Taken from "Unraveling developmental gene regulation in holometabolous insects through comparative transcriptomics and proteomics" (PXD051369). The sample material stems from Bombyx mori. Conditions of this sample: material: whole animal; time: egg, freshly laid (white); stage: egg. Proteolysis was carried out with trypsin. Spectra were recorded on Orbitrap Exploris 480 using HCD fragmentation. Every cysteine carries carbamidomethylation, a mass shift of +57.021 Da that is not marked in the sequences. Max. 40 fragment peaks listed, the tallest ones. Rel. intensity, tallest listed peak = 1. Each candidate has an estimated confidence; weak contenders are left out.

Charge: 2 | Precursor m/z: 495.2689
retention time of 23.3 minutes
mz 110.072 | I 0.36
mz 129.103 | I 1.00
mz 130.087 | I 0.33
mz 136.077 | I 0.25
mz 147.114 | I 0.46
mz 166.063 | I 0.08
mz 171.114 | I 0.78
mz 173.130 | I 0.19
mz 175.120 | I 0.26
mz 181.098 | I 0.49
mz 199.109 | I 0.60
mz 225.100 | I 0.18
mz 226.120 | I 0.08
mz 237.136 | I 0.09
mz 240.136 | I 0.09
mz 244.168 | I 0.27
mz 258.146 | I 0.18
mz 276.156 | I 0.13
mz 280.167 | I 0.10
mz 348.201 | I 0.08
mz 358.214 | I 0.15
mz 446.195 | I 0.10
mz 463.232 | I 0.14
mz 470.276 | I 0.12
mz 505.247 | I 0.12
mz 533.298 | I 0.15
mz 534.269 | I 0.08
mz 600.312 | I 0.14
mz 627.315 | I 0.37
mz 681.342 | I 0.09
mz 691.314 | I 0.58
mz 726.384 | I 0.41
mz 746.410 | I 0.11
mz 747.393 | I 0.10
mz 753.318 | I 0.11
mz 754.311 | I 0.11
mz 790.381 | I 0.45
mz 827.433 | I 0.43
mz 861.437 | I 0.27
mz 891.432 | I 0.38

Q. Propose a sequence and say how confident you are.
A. KDNVGSLEK, probability 99%

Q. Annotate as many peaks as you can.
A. 129.10 [y1-18] | 147.11 [y1] | 130.09 [y1-17] | 861.44 [y8] | 258.15 [y2-18] | 533.30 [y5] | 276.16 [y2] | 746.41 [y7] | 226.12 [b2-18]

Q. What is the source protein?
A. RRM domain-containing protein (A0A8R2HN38), residues 260 to 268; the same sequence is also encoded elsewhere (other genes: 6).

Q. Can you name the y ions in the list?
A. y1, y2, y5, y7 and y8.